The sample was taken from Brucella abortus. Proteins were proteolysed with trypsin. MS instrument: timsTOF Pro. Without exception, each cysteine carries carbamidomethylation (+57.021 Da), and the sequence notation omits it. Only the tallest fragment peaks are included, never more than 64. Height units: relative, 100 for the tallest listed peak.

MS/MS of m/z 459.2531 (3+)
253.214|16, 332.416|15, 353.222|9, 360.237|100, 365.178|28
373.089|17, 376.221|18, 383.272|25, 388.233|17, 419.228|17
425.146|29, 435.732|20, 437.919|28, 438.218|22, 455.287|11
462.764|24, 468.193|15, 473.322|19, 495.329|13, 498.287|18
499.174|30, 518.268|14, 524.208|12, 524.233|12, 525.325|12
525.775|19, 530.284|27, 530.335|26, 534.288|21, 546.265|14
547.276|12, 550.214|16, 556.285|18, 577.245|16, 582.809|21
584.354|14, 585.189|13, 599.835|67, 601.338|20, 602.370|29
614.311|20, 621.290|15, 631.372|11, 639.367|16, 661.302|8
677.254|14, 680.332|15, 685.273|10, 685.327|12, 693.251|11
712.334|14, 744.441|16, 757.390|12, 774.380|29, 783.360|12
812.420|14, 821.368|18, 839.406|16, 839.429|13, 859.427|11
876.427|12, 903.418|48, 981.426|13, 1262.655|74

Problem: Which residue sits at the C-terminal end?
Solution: Arginine [R].

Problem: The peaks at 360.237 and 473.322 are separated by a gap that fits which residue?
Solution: Here the gap is 113.085, a match for leucine or isoleucine (L/I) with its residue mass of 113.084.

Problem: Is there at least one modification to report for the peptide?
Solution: Reportable modification: yes; oxidation on M4.

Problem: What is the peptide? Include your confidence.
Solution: LLRM[Oxidation]EDEIGKR [0.98]

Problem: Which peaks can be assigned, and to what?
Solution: 360.237 y(3) | 473.322 y(4) | 602.370 y(5) | 1262.655 y(10) | 383.272 b(3) | 774.380 b(6) | 903.418 b(7) | 584.354 y(5)-H2O | 839.429 b(7)-CH4SO | 437.919 parent-CH4SO 3+

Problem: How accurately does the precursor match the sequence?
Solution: The calculated value is m/z 459.2503, and the resulting error is +6.2 ppm.